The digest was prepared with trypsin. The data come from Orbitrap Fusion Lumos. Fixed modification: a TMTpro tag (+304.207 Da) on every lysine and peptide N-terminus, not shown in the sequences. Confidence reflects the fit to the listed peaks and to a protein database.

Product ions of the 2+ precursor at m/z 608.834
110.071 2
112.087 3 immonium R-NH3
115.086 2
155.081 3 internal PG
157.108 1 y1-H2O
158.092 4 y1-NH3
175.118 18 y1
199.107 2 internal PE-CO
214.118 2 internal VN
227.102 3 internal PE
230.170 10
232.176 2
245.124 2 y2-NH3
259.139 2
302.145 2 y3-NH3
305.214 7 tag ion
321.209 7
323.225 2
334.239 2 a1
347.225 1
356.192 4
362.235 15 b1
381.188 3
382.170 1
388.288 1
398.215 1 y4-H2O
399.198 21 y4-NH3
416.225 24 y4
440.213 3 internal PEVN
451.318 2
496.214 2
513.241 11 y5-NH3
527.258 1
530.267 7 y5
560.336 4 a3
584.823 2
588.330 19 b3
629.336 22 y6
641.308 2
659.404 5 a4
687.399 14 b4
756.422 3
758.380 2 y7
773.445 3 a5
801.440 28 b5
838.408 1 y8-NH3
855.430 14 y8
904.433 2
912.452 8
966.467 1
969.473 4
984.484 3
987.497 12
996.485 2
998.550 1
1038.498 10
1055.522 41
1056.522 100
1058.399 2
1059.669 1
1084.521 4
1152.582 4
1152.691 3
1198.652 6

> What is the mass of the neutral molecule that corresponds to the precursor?
The expression (m/z − 1.00728) × 2 evaluates to 1215.653 Da.

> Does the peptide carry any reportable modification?
No reportable modification.

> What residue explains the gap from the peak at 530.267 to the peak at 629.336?
The gap amounts to 99.069; the matching residue is valine (V) at residue mass 99.068.

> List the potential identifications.
- GPEVNPGSR | 0.99

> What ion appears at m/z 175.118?
The ion y1 gives the peak at m/z 175.118; it corresponds to the last residue (R), charge 1+.